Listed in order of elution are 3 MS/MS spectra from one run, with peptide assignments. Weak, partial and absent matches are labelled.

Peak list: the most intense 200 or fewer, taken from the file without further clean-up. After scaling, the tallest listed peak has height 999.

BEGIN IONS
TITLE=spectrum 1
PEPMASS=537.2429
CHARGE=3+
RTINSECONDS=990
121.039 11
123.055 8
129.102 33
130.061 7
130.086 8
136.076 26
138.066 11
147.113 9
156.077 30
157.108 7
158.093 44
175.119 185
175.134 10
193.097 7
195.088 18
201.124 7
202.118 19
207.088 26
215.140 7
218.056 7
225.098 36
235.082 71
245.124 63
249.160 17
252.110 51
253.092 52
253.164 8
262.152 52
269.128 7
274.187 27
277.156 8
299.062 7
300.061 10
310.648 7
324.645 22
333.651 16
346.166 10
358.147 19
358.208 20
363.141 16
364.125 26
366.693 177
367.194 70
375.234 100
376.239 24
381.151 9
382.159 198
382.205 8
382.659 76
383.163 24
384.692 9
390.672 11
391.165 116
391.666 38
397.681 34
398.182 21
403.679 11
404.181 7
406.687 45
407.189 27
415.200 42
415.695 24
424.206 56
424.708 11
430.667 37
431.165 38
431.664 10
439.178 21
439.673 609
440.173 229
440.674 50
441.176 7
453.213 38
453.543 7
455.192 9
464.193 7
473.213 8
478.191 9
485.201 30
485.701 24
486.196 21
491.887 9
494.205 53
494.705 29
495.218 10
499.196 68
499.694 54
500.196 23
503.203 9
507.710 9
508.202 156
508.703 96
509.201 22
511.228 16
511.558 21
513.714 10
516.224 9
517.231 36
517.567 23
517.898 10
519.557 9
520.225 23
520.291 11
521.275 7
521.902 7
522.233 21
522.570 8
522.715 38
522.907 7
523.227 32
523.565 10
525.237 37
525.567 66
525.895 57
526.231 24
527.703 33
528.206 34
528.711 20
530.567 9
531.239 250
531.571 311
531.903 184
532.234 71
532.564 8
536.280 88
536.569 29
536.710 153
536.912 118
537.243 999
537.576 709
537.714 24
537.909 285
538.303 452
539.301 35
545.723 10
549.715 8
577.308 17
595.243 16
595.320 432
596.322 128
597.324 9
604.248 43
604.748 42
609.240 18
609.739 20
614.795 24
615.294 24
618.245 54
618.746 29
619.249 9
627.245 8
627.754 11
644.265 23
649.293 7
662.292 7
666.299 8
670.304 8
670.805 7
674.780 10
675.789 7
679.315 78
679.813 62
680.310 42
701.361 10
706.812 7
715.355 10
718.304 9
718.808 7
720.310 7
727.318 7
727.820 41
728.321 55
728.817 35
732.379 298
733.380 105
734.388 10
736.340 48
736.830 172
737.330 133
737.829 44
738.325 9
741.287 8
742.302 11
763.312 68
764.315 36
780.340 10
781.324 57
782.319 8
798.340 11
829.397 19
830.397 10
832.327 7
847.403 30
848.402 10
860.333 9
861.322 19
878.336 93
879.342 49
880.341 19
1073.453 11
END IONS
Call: HNERQ[Ammonia-loss]DDHGYISR
Match confidence: possible
Also possible: HN[Ammonia-loss]ERQDDHGYISR (unlikely)
Same sequence; the site is what is uncertain.
Ion assignments for the leading candidate:
136.08	Y immonium
157.11	y1-H2O
158.09	y1-NH3
175.12	y1
195.09	int. HG
201.12	int. IS
225.10	int. DH-CO
235.08	b2-NH3
245.12	y2-NH3
249.16	int. YI-CO
252.11	b2
253.09	int. DH
262.15	y2
269.13	b4^2
277.16	int. YI
324.65	b5^2
358.21	y3-NH3
363.14	b3-H2O
364.13	b3-NH3
366.69	y6^2
367.19	y6^2 isotope
375.23	y3
376.24	y3 isotope
381.15	b3
382.16	b6^2
382.66	b6^2 isotope
383.16	b6^2 2nd isotope
415.20	y7-H2O^2
415.70	y7-NH3^2
424.21	y7^2
424.71	y7^2 isotope
430.67	b7-H2O^2
431.17	b7-H2O^2 isotope
431.66	b7-H2O^2 2nd isotope
439.67	b7^2
440.17	b7^2 isotope
440.67	b7^2 2nd isotope
441.18	b7^2 3rd isotope
453.54	y11^3
499.20	b8-H2O^2
499.69	b8-H2O^2 isotope
500.20	b8-H2O^2 2nd isotope
508.20	b8^2
508.70	b8^2 isotope
509.20	b8^2 2nd isotope
511.23	int. NERQ[Ammonia-loss]
520.23	b4-NH3
520.29	y4-H2O
521.28	y4-NH3
527.70	b9-H2O^2
528.21	b9-H2O^2 isotope
528.71	b9-H2O^2 2nd isotope
531.24	precursor-H2O^3
531.57	precursor-NH3^3
531.90	precursor-NH3^3 isotope
532.23	precursor-NH3^3 2nd isotope
532.56	precursor-NH3^3 3rd isotope
537.24	precursor^3
537.58	precursor^3 isotope
537.91	precursor^3 2nd isotope
577.31	y5-H2O
595.32	y5
596.32	y5 isotope
597.32	y5 2nd isotope
609.24	b10-H2O^2
609.74	b10-H2O^2 isotope
618.25	b10^2
618.75	b10^2 isotope
619.25	b10^2 2nd isotope
674.78	b11^2
715.36	y6-NH3
718.30	b12^2
718.81	b12^2 isotope
727.82	y12-H2O^2
728.32	y12-NH3^2
728.82	y12-NH3^2 isotope
732.38	y6
733.38	y6 isotope
734.39	y6 2nd isotope
736.83	y12^2
737.33	y12^2 isotope
737.83	y12^2 2nd isotope
738.33	y12^2 3rd isotope
763.31	b6
764.32	b6 isotope
829.40	y7-H2O
830.40	y7-H2O isotope
847.40	y7
848.40	y7 isotope
860.33	b7-H2O
878.34	b7
879.34	b7 isotope
880.34	b7 2nd isotope
1073.45	y9

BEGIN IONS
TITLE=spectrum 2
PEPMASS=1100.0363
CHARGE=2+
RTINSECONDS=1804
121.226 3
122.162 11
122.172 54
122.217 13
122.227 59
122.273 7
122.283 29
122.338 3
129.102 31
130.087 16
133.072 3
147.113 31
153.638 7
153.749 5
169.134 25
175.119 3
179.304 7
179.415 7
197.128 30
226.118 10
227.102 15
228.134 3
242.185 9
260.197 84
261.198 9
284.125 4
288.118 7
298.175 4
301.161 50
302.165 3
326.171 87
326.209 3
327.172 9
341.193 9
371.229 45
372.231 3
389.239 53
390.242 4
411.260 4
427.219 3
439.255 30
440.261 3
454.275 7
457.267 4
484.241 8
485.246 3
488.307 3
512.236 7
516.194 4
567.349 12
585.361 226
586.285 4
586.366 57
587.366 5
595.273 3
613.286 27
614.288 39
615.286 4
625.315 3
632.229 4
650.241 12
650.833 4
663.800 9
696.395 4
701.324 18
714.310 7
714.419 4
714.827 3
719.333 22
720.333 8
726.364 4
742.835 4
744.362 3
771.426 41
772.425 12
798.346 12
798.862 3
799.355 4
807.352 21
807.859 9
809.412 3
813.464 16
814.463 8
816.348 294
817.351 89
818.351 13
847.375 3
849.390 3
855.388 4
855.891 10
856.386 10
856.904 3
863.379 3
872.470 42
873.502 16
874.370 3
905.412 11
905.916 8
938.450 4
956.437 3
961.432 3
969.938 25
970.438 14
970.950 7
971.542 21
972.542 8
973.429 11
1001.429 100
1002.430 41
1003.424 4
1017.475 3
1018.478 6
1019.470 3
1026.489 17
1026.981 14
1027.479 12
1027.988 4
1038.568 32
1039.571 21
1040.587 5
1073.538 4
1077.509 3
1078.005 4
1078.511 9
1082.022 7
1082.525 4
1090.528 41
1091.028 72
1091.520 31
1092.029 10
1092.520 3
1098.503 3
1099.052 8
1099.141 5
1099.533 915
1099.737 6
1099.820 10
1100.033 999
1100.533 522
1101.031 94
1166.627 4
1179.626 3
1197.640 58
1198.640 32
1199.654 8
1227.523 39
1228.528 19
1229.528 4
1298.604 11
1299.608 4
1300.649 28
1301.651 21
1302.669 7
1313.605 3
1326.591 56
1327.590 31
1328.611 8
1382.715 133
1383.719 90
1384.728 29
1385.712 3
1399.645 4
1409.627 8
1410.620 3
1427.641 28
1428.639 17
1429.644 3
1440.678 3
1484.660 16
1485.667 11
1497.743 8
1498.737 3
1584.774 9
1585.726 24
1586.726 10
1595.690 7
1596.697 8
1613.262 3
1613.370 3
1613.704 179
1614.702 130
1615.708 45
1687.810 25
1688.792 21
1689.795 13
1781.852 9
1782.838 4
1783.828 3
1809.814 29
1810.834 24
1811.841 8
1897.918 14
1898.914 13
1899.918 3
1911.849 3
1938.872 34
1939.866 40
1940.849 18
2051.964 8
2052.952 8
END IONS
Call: GSRPSESN[Deamidated]GQPEVTGEPVELK at M+1
Match confidence: probable
Calculated monoisotopic mass: 2197.0499 Da; Protein's organism: Bos taurus; Residues the ladder does not order: G1-R3, P4-E6, G9-Q10, P11-E12
Ion assignments:
129.10	y1-H2O
130.09	y1-NH3
147.11	y1
169.13	int. PV-CO
197.13	int. PV
226.12	int. QP
227.10	int. PE
242.19	y2-H2O
260.20	y2
261.20	y2 isotope
284.13	int. GEP
288.12	int. TGE
301.16	b3
302.17	b3 isotope
326.17	int. PEV
327.17	int. PEV isotope
341.19	int. SRP
371.23	y3-H2O
372.23	y3-H2O isotope
389.24	y3
390.24	y3 isotope
427.22	int. PEVT
439.26	int. PVEL
440.26	int. PVEL isotope
484.24	int. PEVTG
485.25	int. PEVTG isotope
488.31	y4
516.19	int. PSESN[Deamidated]
567.35	y5-H2O
585.36	y5
586.37	y5 isotope
587.37	y5 2nd isotope
613.29	int. PEVTGE
614.29	b6
615.29	b6 isotope
663.80	b13^2
696.40	y6-H2O
701.32	b7
742.84	b15^2
771.43	y7
772.43	y7 isotope
798.35	b8-H2O
799.36	b8-H2O isotope
807.35	b16^2
807.86	b16^2 isotope
816.35	b8
817.35	b8 isotope
818.35	b8 2nd isotope
847.38	b17-NH3^2
872.47	y8
905.41	b18^2
905.92	b18^2 isotope
961.43	b19-NH3^2
969.94	b19^2
970.44	b19^2 isotope
971.54	y9
972.54	y9 isotope
973.43	a10
1001.43	b10
1002.43	b10 isotope
1017.48	b20-H2O^2
1026.49	b20^2
1090.53	precursor-H2O^2
1091.03	precursor-NH3^2
1099.53	precursor^2
1100.03	precursor^2 isotope
1100.53	precursor^2 2nd isotope
1101.03	precursor^2 3rd isotope
1179.63	y11-H2O
1197.64	y11
1198.64	y11 isotope
1227.52	b12
1228.53	b12 isotope
1229.53	b12 2nd isotope
1298.60	a13
1299.61	a13 isotope
1326.59	b13
1327.59	b13 isotope
1382.72	y13
1383.72	y13 isotope
1384.73	y13 2nd isotope
1399.65	a14
1409.63	b14-H2O
1410.62	b14-H2O isotope
1427.64	b14
1428.64	b14 isotope
1429.64	b14 2nd isotope
1484.66	b15
1485.67	b15 isotope
1497.74	y14
1498.74	y14 isotope
1584.77	y15
1595.69	b16-H2O
1596.70	b16-H2O isotope
1613.70	b16
1614.70	b16 isotope
1615.71	b16 2nd isotope
1809.81	b18
1897.92	y18
1898.91	y18 isotope
1899.92	y18 2nd isotope
1938.87	b19
1939.87	b19 isotope
2051.96	b20
2052.95	b20 isotope

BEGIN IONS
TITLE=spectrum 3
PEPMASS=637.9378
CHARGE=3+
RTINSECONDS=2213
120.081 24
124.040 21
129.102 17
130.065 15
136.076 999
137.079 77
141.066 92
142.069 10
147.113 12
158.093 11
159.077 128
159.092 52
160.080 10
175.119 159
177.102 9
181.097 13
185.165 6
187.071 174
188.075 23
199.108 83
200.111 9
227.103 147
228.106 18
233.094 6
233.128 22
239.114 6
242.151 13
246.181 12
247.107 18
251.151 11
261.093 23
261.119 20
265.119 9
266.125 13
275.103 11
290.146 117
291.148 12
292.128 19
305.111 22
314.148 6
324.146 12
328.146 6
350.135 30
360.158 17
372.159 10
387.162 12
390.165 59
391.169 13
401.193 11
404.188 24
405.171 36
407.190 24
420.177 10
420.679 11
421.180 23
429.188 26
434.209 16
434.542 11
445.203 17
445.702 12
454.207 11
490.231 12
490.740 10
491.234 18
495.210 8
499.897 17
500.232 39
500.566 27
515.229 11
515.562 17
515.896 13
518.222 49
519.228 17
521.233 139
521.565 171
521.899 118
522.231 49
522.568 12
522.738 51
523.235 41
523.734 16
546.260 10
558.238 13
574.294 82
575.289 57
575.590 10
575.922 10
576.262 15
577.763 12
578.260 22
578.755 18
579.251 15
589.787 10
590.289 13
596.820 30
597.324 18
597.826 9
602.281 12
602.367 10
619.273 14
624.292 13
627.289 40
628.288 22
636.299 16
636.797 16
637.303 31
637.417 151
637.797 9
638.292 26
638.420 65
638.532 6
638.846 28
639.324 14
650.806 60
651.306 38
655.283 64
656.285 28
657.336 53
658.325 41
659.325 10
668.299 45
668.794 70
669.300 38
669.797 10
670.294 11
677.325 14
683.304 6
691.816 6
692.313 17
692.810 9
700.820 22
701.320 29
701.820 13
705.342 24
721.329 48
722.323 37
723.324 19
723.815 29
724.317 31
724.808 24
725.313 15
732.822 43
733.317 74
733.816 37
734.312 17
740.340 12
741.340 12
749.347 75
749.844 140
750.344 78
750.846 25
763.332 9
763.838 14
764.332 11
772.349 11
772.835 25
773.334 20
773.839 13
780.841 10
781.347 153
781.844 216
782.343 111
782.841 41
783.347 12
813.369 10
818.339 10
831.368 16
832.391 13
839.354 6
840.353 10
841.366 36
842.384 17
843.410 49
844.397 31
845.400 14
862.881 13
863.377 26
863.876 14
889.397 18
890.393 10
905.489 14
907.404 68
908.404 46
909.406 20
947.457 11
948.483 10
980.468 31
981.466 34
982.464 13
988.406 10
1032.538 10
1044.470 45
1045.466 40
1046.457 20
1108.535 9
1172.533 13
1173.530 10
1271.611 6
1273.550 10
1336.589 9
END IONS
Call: GEYPEYQHWM[Oxidation]GLNDR at M+1
Match confidence: possible
Also possible: GEYPEYQ[Deamidated]HWM[Oxidation]GLNDR (unlikely)
The extra dalton could be deamidation or an isotope peak.
Ion assignments for the leading candidate:
136.08	Y immonium
137.08	Y immonium isotope
158.09	y1-NH3
159.08	a2
159.09	W immonium
160.08	a2 isotope
175.12	y1
187.07	b2
188.08	b2 isotope
199.11	int. PE-CO
200.11	int. PE-CO isotope
227.10	int. PE
228.11	int. PE isotope
266.13	int. QH
290.15	y2
291.15	y2 isotope
292.13	int. YQ
324.15	int. HW
350.14	b3
372.16	int. EYP-H2O
387.16	y3-NH3
390.17	int. EYP
391.17	int. EYP isotope
404.19	y3
429.19	int. YQH
445.20	y7-H2O^2
445.70	y7-H2O^2 isotope
454.21	y7^2
490.74	y8-CH4SO^2
518.22	int. PEYQ
519.23	int. PEYQ isotope
521.23	y12^3
521.57	y12^3 isotope
521.90	y12^3 2nd isotope
522.23	y12^3 3rd isotope
522.74	y8^2
523.24	y8^2 isotope
523.73	y8^2 2nd isotope
574.29	y5
575.59	y13^3
575.92	y13^3 isotope
576.26	y13^3 2nd isotope
577.76	y9-H2O^2
578.26	y9-NH3^2
636.30	y10-CH4SO^2
636.80	y10-CH4SO^2 isotope
655.28	int. PEYQH
656.29	int. PEYQH isotope
657.34	y6-CH4SO
668.30	y10^2
700.82	y11-CH4SO^2
701.32	y11-CH4SO^2 isotope
701.82	y11-CH4SO^2 2nd isotope
721.33	y6
723.82	y11-H2O^2
724.32	y11-H2O^2 isotope
732.82	y11^2
733.32	y11^2 isotope
733.82	y11^2 2nd isotope
734.31	y11^2 3rd isotope
749.35	y12-CH4SO^2
749.84	y12-CH4SO^2 isotope
750.34	y12-CH4SO^2 2nd isotope
750.85	y12-CH4SO^2 3rd isotope
772.84	y12-NH3^2
773.33	y12-NH3^2 isotope
773.84	y12-NH3^2 2nd isotope
781.35	y12^2
781.84	y12^2 isotope
782.34	y12^2 2nd isotope
782.84	y12^2 3rd isotope
841.37	int. PEYQHW
843.41	y7-CH4SO
862.88	y13^2
863.38	y13^2 isotope
863.88	y13^2 2nd isotope
889.40	y7-H2O
890.39	y7-H2O isotope
907.40	y7
908.40	y7 isotope
909.41	y7 2nd isotope
980.47	y8-CH4SO
981.47	y8-CH4SO isotope
982.46	y8-CH4SO 2nd isotope
1044.47	y8
1045.47	y8 isotope
1108.54	y9-CH4SO
1172.53	y9
1173.53	y9 isotope

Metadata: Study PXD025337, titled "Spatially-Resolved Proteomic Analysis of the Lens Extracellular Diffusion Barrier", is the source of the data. Species of origin: Bos taurus. The study characterises proteins that may form the extracellular diffusion barrier in the bovine lens. Three regions of the lens cortex, defined by dye penetration, were isolated by laser capture microdissection. Soluble and insoluble protein fractions from each region were compared by quantitative proteomics. Experimental condition: material: lens cortex (laser capture microdissected). Enzyme used for proteolysis: trypsin. Acquisition details: instrument Q Exactive Plus, fragmentation HCD.